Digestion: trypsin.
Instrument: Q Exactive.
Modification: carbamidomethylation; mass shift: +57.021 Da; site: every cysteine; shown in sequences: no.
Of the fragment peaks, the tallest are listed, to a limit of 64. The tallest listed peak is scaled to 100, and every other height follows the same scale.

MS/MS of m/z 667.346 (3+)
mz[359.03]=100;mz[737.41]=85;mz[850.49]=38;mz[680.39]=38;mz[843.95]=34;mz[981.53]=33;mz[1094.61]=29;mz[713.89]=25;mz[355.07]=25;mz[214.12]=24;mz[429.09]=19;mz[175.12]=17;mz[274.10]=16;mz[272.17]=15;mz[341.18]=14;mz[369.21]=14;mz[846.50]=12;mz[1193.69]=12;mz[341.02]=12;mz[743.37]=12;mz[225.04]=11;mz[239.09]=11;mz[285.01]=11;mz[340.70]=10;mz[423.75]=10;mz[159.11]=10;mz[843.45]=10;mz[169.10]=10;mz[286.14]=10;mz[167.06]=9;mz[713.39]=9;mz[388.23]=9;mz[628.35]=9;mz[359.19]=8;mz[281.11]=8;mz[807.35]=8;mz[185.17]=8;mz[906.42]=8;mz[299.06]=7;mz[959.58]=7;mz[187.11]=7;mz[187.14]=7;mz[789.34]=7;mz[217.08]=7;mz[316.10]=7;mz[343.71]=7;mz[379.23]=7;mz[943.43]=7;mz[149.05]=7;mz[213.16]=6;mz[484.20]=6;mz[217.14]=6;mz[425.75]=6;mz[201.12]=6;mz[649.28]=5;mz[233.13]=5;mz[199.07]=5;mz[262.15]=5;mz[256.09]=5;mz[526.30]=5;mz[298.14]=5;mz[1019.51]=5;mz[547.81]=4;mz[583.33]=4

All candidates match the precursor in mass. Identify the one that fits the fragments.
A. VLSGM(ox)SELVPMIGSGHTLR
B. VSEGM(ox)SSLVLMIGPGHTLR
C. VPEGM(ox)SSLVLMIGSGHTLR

Answer: B, VSEGM(ox)SSLVLMIGPGHTLR. The matched b and y ions number 4 for A, 16 for B and 3 for C.

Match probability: 0.99
Ion assignments: 737.41: y(7); 850.49: y(8); 680.39: y(6); 981.53: y(9); 1094.61: y(10); 175.12: y(1); 274.10: int(SEG); 1193.69: y(11); 340.70: y(6)(2+); 159.11: a(2); 169.10: b(2)-18; 807.35: b(8); 906.42: b(9); 187.11: b(2); 789.34: b(8)-18; 425.75: y(8)(2+); 256.09: int(SEG-18); 526.30: y(4); 298.14: b(3)-18; 1019.51: b(10); 547.81: y(10)(2+); 583.33: y(5)